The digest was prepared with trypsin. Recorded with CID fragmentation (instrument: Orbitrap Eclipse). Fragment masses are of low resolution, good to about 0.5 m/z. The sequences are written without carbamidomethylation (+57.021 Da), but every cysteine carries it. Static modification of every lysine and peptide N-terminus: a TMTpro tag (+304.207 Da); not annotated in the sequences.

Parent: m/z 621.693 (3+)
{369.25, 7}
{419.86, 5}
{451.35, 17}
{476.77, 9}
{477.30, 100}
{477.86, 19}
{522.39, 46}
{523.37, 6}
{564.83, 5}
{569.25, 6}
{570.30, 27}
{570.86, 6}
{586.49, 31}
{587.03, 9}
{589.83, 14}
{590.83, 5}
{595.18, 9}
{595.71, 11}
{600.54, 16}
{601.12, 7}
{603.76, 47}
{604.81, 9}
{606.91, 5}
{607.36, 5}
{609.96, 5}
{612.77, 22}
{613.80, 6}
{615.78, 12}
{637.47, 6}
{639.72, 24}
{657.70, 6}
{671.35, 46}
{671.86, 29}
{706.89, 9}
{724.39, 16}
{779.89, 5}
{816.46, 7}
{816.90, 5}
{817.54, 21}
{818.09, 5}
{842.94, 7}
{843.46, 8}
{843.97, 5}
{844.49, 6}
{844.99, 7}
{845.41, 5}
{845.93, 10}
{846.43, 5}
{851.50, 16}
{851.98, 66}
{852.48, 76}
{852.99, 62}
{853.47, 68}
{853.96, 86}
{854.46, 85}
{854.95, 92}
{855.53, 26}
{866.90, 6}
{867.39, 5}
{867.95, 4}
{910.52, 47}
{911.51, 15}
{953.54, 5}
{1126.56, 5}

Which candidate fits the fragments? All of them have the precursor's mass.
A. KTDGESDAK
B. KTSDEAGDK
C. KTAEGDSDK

A; KTDGESDAK.

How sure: 99%
Fragment assignments:
| m/z | ion |
|---|---|
| 369.25 | b1++ |
| 419.86 | b2++ |
| 451.35 | y1 |
| 477.30 | b3++ |
| 522.39 | y2 |
| 523.37 | y2 13C |
| 570.30 | b5++ |
| 615.78 | parent-H2O+++ |
| 637.47 | y3 |
| 671.35 | b7++ |
| 706.89 | b8++ |
| 724.39 | y4 |
| 910.52 | y6 |
| 911.51 | y6 13C |
| 953.54 | b3 |
| 1126.56 | y8 |